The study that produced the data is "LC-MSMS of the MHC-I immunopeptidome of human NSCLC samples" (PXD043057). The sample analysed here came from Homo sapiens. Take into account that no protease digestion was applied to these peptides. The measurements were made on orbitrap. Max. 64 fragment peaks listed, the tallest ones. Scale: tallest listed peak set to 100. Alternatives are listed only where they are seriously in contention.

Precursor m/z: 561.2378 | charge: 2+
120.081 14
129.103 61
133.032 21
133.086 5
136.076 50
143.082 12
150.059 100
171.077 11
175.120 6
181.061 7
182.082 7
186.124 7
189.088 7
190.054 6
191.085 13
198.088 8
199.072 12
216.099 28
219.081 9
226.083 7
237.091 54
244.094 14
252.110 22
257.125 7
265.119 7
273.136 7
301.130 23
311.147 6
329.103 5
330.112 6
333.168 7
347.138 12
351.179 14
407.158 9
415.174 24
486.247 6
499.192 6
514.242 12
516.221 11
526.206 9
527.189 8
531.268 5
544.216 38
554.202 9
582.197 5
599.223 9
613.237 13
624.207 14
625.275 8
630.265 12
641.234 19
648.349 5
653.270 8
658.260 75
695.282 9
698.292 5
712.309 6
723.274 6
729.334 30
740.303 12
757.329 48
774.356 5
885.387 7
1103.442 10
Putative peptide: NEYHNVQSM
Confidence: high
Next best: none
Modifications: none; Molecular formula: C46H68N14O17S; Share of listed intensity explained: 65%; Bonds covered: 7 of 8; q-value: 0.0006; Protein's organism: Homo sapiens
Peak annotations: 136.076 is Imm-Y | 150.059 is y1 | 216.099 is a2 | 219.081 is y2-H2O | 226.083 is b2-H2O | 237.091 is y2 | 244.094 is b2 | 252.110 is internal-HN | 273.136 is internal-YH-CO | 301.130 is internal-YH | 347.138 is y3-H2O | 351.179 is internal-HNV | 407.158 is b3 | 415.174 is internal-YHN | 514.242 is internal-YHNV | 516.221 is a4 | 526.206 is b4-H2O | 527.189 is b4-NH3 | 544.216 is b4 | 630.265 is a5 | 641.234 is b5-NH3 | 658.260 is b5 | 698.292 is y6-NH3 | 729.334 is a6 | 740.303 is b6-NH3 | 757.329 is b6 | 885.387 is b7